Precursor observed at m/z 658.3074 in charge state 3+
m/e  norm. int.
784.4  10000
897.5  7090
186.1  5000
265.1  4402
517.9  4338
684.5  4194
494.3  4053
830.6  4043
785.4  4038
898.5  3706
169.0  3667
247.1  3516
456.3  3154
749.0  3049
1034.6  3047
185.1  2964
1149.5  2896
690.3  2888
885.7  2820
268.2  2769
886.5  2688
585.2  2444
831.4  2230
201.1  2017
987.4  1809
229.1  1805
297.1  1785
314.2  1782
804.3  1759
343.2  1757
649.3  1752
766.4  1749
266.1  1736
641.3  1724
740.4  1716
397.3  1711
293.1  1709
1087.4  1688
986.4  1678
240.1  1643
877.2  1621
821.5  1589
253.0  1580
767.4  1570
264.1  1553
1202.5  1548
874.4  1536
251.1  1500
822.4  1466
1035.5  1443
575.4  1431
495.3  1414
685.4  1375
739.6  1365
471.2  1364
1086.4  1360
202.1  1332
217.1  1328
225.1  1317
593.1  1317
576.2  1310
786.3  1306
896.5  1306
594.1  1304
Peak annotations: 185.1 y1 | 343.2 y3 | 456.3 y4 | 585.2 y5 | 784.4 y7 | 897.5 y8 | 1034.6 y9 | 517.9 y9++ | 1149.5 y10 | 575.4 y10++ | 641.3 y11++ | 684.5 y12++ | 749.0 y13++ | 830.6 y14++ | 186.1 b2 | 314.2 b3 | 766.4 y7-H2O | 821.5 y14-H2O++ | 169.0 b2-NH3 | 785.4 y7 isotope | 898.5 y8 isotope | 1035.5 y9 isotope
Peptide call: GQQYESMDHIQAELSAR(+10.01)
Posterior probability: 99%
Modifications: a heavy SILAC label on R17; Elemental formula: C75[13C]6H127N21[15N]4O30S; Matched intensity: 49%; Cleavages seen: 13 of 16; Protein: eEF1A lysine and N-terminal methyltransferase (METTL13, Q8N6R0); Residues: 341-357; Protein's organism: Homo sapiens; Observed mass: 1971.900 Da

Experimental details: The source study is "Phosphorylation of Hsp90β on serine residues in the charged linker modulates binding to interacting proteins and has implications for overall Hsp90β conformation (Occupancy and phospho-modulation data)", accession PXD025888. Sample species: Homo sapiens. MS instrument: Orbitrap Fusion. Low-resolution MS/MS; allow 0.5 m/z on fragment masses.